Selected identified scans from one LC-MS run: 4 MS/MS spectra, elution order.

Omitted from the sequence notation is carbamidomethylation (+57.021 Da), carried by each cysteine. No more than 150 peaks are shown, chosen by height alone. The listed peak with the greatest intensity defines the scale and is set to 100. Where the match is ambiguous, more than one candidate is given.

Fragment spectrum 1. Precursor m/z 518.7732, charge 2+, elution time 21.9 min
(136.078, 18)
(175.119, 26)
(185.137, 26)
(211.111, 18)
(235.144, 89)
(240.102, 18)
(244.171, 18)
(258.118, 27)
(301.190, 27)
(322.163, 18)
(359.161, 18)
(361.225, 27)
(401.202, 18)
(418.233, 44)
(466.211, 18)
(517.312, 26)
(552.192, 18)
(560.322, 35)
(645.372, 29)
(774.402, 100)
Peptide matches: {"VYEQVGSVR": 0.99}
PTMs: none
Precursor neutral mass: 1035.532 Da
Peak assignments: 136.078 [imm(Y)], 175.119 [y1], 235.144 [a2], 361.225 [y3], 418.233 [y4], 645.372 [y6], 774.402 [y7]

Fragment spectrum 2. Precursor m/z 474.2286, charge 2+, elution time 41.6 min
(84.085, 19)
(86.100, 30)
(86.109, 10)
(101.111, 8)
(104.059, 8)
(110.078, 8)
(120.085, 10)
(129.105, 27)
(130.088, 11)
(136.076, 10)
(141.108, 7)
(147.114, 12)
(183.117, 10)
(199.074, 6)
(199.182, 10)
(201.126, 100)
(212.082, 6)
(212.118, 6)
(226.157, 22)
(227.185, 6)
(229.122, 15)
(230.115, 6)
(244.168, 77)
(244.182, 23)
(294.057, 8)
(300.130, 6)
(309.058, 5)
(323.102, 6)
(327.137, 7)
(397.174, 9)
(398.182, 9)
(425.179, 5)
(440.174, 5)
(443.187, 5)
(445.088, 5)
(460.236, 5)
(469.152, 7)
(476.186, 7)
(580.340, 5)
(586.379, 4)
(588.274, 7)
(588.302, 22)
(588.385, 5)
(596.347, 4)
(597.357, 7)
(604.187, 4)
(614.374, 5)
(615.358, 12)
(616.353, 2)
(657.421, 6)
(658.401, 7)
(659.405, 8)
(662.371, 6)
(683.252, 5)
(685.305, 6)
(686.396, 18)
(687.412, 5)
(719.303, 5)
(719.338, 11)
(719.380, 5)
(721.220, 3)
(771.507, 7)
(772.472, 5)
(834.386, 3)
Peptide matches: {"DLMGATDPK": 0.99}
PTMs: none
Precursor neutral mass: 946.443 Da
Peak assignments: 130.088 [y1-NH3], 147.114 [y1], 201.126 [a2], 226.157 [y2-H2O], 229.122 [b2], 230.115 [internal-GAT], 244.168 [y2], 460.236 [y4], 588.302 [y6], 719.338 [y7]

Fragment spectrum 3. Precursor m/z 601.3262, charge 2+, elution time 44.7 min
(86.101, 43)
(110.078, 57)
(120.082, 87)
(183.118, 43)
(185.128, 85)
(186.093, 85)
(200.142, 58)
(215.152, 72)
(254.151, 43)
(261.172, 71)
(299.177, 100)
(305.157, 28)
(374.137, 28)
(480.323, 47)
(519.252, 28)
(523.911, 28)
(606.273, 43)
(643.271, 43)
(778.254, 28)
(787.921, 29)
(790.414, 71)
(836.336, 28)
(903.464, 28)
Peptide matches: {"IANIIASSGNNK": 0.90}
PTMs: none
Precursor neutral mass: 1200.638 Da
Peak assignments: 185.128 [b2], 299.177 [b3], 519.252 [y5], 606.273 [y6], 790.414 [y8]

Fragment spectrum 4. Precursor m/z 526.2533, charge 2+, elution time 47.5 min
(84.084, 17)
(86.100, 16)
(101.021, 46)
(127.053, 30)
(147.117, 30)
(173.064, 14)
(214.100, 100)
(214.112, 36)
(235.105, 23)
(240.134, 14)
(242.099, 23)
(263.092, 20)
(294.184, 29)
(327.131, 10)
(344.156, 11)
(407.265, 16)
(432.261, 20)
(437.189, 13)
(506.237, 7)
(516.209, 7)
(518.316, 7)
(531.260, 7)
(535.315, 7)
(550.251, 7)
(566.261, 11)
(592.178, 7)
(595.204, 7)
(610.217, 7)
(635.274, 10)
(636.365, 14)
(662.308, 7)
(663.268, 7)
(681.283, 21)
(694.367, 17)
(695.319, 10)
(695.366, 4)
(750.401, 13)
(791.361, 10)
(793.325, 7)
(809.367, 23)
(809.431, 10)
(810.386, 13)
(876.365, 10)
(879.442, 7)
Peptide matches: {"GDENTQIFK": 0.90}
PTMs: none
Precursor neutral mass: 1050.492 Da
Peak assignments: 294.184 [y2], 407.265 [y3], 535.315 [y4], 636.365 [y5], 750.401 [y6], 879.442 [y7]

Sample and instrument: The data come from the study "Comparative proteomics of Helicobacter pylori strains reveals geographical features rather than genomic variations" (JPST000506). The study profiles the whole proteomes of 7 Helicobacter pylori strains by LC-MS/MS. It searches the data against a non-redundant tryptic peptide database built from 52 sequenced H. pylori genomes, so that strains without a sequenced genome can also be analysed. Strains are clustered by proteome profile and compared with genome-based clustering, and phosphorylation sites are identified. Sample conditions: organism: Helicobacter pylori. The sample was digested using trypsin.